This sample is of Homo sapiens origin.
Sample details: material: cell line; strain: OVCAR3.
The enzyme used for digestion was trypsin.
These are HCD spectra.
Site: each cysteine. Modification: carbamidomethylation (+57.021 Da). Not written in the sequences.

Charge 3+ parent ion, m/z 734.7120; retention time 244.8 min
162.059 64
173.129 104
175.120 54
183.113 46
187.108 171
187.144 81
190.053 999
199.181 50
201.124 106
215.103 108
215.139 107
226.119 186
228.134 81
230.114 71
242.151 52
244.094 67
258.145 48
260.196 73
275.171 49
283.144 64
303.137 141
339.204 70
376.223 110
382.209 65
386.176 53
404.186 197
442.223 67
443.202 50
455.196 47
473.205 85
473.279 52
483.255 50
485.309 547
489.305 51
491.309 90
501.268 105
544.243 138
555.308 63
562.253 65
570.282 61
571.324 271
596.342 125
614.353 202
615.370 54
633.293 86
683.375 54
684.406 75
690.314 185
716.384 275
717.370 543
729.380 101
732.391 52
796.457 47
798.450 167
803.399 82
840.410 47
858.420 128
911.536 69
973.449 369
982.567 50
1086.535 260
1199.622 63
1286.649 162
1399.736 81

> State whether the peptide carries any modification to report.
Yes. To report: acetylation on the N-terminus and oxidation on M1.

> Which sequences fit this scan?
{"[+42.0106]-M[+15.9949]ITSAAGIISLLDEDEPQLK": 0.99}

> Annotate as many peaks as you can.
- 260.196: y2+
- 485.309: y4+
- 614.353: y5+
- 729.380: y6+
- 858.420: y7+
- 973.449: y8+
- 1086.535: y9+
- 1199.622: y10+
- 1286.649: y11+
- 1399.736: y12+
- 190.053: b1+
- 303.137: b2+
- 404.186: b3+
- 562.253: b5+
- 633.293: b6+
- 690.314: b7+
- 803.399: b8+
- 596.342: y5-H2O+
- 840.410: y7-H2O+
- 386.176: b3-H2O+
- 473.205: b4-H2O+
- 544.243: b5-H2O+
- 162.059: a1+
- 173.129: internal IS-CO
- 183.113: internal IS-H2O
- 187.144: internal IT-CO
- 201.124: internal IS
- 215.139: internal IT
- 226.119: internal PQ
- 230.114: internal SAA
- 242.151: internal QL
- 339.204: internal PQL
Probable second peptide in the scan: DVLNLVYLCEALNLPEVAR, 3+, precursor 734.39. Ions: y1+ 175.120, b2+ 215.103, y5+ 571.324, y6+ 684.406, y7+ 798.450, y8+ 911.536, y9+ 982.567